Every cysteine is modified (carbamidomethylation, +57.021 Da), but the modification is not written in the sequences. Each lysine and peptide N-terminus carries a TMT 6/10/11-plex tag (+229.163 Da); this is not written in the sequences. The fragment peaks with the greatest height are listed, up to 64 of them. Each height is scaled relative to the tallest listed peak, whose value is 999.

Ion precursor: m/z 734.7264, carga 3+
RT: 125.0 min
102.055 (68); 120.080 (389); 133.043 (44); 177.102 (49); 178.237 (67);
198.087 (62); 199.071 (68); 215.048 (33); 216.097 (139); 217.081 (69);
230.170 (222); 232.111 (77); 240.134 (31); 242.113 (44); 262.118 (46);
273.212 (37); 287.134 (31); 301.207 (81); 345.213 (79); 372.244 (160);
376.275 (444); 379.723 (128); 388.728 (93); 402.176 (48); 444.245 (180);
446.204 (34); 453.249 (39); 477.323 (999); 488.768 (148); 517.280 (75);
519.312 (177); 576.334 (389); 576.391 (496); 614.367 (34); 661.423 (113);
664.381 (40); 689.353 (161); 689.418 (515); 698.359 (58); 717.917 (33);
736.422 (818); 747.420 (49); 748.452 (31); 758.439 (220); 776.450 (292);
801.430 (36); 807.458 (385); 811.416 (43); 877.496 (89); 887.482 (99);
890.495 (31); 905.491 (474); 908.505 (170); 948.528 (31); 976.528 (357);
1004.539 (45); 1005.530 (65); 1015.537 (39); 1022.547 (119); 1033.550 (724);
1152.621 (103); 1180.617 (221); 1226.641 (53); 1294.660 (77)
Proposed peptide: AAFGLSEAGFNTACVTK (99%)
Mods: only the fixed ones; Formula: C92[13C]8H158N22[15N]2O29S; Error: +0.8 ppm; Explained intensity: 85%; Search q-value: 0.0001; Organism: Felis catus
Annotation:
102.055 → immonium E
120.080 → immonium F
133.043 → immonium C(cam)
198.087 → int. NT-H2O
199.071 → int. SE-H2O
216.097 → int. NT
217.081 → int. SE
230.170 → cleaved tag
262.118 → int. FN
273.212 → a(1)
287.134 → int. NTA
301.207 → b(1)
372.244 → b(2)
376.275 → y(1)
477.323 → y(2)
519.312 → b(3)
576.334 → b(4)
576.391 → y(3)
661.423 → a(5)
689.418 → b(5)
736.422 → y(4)
748.452 → a(6)
758.439 → b(6)-H2O
776.450 → b(6)
807.458 → y(5)
877.496 → a(7)
887.482 → b(7)-H2O
890.495 → y(6)-H2O
905.491 → b(7)
908.505 → y(6)
948.528 → a(8)
976.528 → b(8)
1004.539 → y(7)-H2O
1005.530 → y(7)-NH3
1015.537 → b(9)-H2O
1022.547 → y(7)
1033.550 → b(9)
1152.621 → a(10)
1180.617 → b(10)
1226.641 → y(9)
1294.660 → b(11)

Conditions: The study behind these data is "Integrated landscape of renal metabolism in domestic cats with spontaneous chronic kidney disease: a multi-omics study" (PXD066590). Species of origin: Felis catus. Recorded for this sample: material: kidney medulla. Proteins were subjected to digestion with trypsin. What were the spectra measured on? Orbitrap Fusion Lumos.